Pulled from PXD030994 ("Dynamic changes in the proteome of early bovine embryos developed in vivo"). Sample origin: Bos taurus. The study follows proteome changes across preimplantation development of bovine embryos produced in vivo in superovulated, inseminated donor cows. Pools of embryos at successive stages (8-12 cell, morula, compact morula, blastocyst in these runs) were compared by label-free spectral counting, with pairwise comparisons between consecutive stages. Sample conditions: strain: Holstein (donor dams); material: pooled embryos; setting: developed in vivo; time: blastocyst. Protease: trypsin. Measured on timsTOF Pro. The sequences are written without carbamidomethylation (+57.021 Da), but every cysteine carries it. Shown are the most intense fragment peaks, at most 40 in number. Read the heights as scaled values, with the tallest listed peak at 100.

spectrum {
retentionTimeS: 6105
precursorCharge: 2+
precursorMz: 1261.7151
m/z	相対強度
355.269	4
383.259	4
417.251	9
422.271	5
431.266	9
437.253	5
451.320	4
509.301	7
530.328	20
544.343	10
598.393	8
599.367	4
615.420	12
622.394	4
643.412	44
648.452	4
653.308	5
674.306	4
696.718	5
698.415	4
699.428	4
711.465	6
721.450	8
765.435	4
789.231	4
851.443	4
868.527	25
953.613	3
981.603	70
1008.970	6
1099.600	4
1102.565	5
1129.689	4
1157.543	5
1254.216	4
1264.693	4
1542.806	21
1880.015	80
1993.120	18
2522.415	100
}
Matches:
* GLLVFLPQLPPAALPTEFAWTIK (90%)
Chemical formula: C125H192N26O29; Calculated monoisotopic mass: 2521.4349 Da; Error: -7.6 ppm; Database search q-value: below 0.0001; Protein match: Tissue alpha-L-fucosidase (FUCA1, Q2KIM0); Protein positions: 441-463; Protein's organism: Bos taurus; Order taken from the database: G1-V4, P7-Q8, P10-E17, F18-K23
Annotation: p 2522.415; y17 1880.015; b9 981.603; b6 643.412; b8 868.527; b5 530.328; y18 1993.120; a6 615.420; b4 383.259; y6 765.435; a4 355.269; a9 953.613